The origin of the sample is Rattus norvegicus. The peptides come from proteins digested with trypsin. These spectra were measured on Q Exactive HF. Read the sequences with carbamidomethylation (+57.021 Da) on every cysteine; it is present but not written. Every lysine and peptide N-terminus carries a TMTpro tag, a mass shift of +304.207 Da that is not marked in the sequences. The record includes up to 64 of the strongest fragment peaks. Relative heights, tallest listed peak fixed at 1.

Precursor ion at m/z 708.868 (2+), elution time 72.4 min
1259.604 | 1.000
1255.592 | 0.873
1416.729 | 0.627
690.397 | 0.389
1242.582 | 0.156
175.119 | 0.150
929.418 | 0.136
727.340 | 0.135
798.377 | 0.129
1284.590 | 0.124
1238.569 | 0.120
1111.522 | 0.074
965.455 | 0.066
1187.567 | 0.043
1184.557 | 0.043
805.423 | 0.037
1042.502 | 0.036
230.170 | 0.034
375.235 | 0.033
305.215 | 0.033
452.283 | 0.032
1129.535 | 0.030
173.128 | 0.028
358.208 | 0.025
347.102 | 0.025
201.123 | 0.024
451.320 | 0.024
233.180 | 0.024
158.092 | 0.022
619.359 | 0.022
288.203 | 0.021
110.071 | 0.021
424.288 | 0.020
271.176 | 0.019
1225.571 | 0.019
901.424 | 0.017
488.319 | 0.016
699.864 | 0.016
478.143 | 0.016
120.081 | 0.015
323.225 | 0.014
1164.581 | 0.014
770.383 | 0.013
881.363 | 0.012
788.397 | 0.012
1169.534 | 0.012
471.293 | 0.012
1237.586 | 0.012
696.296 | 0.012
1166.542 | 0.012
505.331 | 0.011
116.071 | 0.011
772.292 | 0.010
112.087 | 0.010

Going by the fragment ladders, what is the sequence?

With m/z 708.868 and charge 2+, the precursor has a neutral mass of 1415.721 Da.

Start at 19.018 (water plus a proton) and follow the y series from the C-terminus:
y1 175.119: +156.101 = R
y2 288.203: +113.084 = L/I
y3 375.235: +87.032 = S
y4 488.319: +113.084 = L/I
y5 619.359: +131.040 = M
y6 690.397: +71.038 = A
y7 805.423: +115.026 = D
y8 965.455: +160.032 = C(+57.02)
Last y ion to MH+: 451.27 = F with the terminal +304.21

Take a proton (1.007) as the start and read the b series from the N-terminus:
b1 452.283: +451.276 = F with the terminal +304.21
b3 727.340: +275.057 = tentatively C(+57.02) + D, order unknown
b4 798.377: +71.037 = A
b5 929.418: +131.041 = M
b6 1042.502: +113.084 = L/I
b7 1129.535: +87.033 = S
MH+ minus water minus the last b ion: 269.18 = tentatively L/I + R, order unknown

The peptide FCDAMISIR is the match, with a theoretical mass of 1415.723 Da. The masses do not tell L from I, so that choice is not read from the ladders.

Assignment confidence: 0.99
Peak assignments: 112.087 [imm. R-NH3]; 120.081 [imm. F]; 158.092 [y1-NH3]; 175.119 [y1]; 271.176 [y2-NH3]; 288.203 [y2]; 305.215 [tag ion]; 347.102 [int(CDA)]; 358.208 [y3-NH3]; 375.235 [y3]; 424.288 [a1]; 452.283 [b1]; 471.293 [y4-NH3]; 478.143 [int(CDAM)]; 488.319 [y4]; 619.359 [y5]; 690.397 [y6]; 699.864 [p-H2O 2+]; 727.340 [b3]; 770.383 [a4]; 788.397 [y7-NH3]; 798.377 [b4]; 805.423 [y7]; 901.424 [a5]; 929.418 [b5]; 965.455 [y8]; 1042.502 [b6]; 1111.522 [b7-H2O]; 1129.535 [b7]; 1416.729 [p]